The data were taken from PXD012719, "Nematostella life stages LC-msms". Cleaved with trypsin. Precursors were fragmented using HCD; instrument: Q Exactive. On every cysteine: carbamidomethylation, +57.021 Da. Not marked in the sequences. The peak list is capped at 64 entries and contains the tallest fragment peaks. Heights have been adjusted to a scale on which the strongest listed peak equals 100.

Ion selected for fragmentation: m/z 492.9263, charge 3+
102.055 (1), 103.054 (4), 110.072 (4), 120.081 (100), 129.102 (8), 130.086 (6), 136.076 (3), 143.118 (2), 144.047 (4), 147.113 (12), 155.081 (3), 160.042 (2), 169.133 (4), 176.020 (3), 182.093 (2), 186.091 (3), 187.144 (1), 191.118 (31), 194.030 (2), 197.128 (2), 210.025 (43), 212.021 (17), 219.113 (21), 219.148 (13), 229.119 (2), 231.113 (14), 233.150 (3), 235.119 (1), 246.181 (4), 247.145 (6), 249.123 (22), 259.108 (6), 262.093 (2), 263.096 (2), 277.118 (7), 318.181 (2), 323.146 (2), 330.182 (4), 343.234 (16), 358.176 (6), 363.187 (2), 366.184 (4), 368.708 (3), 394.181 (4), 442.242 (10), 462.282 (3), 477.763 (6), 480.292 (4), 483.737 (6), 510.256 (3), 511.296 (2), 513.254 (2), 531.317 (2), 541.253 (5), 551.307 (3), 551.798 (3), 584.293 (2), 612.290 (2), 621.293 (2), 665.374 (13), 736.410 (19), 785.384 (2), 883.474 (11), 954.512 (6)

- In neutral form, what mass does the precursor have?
  The expression (m/z − 1.00728) × 3 evaluates to 1475.757 Da.

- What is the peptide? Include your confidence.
  EFVFAFANAHPVK
Probability correct: 0.99

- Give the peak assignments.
  102.055 -> a1, 110.072 -> imm H, 120.081 -> imm F, 129.102 -> y1-H2O, 130.086 -> y1-NH3, 147.113 -> y1, 169.133 -> int(PV-CO), 191.118 -> int(FA-CO), 197.128 -> int(PV), 219.113 -> int(FA), 219.148 -> int(FV-CO), 235.119 -> int(HP), 246.181 -> y2, 247.145 -> int(FV), 249.123 -> a2, 259.108 -> b2-H2O, 277.118 -> b2, 318.181 -> int(VFA), 323.146 -> int(NAH), 343.234 -> y3, 358.176 -> b3-H2O, 368.708 -> y7++, 394.181 -> int(ANAH), 442.242 -> y8++, 462.282 -> y4-H2O, 477.763 -> y9++, 480.292 -> y4, 665.374 -> y6, 736.410 -> y7, 883.474 -> y8, 954.512 -> y9